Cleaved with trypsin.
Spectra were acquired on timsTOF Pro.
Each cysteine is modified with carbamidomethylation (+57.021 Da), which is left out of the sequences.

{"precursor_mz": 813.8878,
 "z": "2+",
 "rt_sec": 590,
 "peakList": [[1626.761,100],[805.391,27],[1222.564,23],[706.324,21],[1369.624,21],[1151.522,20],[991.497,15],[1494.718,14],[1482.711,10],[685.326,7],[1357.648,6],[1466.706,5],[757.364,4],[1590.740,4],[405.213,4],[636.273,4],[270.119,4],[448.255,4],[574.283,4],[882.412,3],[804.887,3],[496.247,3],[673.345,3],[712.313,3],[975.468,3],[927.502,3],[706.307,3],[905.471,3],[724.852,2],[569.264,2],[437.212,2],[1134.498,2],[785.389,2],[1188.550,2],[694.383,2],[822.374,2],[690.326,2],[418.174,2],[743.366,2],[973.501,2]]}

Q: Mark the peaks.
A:
- precursor, 1626.761
- y7, 805.391
- y11, 1222.564
- y6, 706.324
- y12, 1369.624
- y10, 1151.522
- y9, 991.497
- b14, 1494.718
- y13, 1482.711
- y12++, 685.326
- b13, 1357.648
- a14, 1466.706
- b4, 405.213
- b6, 636.273
- y2, 270.119
- precursor-H2O++, 804.887
- y9++, 496.247
- y5, 569.264
- HEGL internal, 437.212
- y10-NH3, 1134.498
- y14++, 785.389
- b8, 822.374
- ACSV internal, 418.174
- y9-H2O, 973.501

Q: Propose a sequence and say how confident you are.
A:
  GSLFACSVVHEGLHN, probability 99%

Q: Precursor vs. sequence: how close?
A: The expected m/z is 813.8883, making the error -0.6 ppm.

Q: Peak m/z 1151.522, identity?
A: Assignment for m/z 1151.522: y10, i.e. the last 10 residues (CSVVHEGLHN), charge 1+.

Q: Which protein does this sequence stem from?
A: Ig-like domain-containing protein (Q9D8L4), residues 446 to 460; the same sequence is also encoded elsewhere (other genes: 3).

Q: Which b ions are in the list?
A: b4, b6, b8, b13 and b14.